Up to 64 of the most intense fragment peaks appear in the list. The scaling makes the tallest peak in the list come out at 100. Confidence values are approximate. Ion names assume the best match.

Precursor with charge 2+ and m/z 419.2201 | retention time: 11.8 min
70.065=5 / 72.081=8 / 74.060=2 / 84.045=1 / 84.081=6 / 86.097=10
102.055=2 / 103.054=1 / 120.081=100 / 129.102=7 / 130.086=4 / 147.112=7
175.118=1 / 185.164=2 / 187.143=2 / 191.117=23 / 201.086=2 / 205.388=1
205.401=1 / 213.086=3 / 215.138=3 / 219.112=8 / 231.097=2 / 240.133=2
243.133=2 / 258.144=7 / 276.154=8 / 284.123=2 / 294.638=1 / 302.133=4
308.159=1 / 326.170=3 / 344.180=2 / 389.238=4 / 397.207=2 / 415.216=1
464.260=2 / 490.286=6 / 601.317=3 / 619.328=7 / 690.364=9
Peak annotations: 147.11 y1; 276.15 y2; 389.24 y3; 490.29 y4; 619.33 y5; 690.36 y6; 219.11 b2; 129.10 y1-H2O; 130.09 y1-NH3; 258.14 y2-H2O; 601.32 y5-H2O; 191.12 a2; 187.14 int. TL-CO; 201.09 int. AQ[Deamidated]; 213.09 int. Q[Deamidated]T-H2O; 215.14 int. TL; 231.10 int. Q[Deamidated]T; 243.13 int. LE; 284.12 int. AQ[Deamidated]T-H2O; 302.13 int. AQ[Deamidated]T; 326.17 int. Q[Deamidated]TL-H2O; 344.18 int. Q[Deamidated]TL; 415.22 int. AQ[Deamidated]TL; 74.06 immonium T; 84.05 immonium E-H2O; 84.08 immonium K-NH3; 86.10 immonium L/I; 102.06 immonium E; 120.08 immonium F
Match: FAQ[Deamidated]TLEK - 99%
PTMs: deamidation on Q3; Formula: C38H60N8O13; Matched intensity: 90%; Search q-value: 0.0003; From protein: Isocitrate dehydrogenase [NADP], mitochondrial (Idh2, P54071); Species: Mus musculus; Observed mass: 836.426 Da

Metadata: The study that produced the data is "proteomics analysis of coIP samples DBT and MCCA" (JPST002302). Organism of origin: Mus musculus. Sample details: genotype: wild type; treatment: anti-MCCA antibody pull-down. The digestion used trypsin. Mass spectrometer: Q Exactive. Fragmentation method: HCD.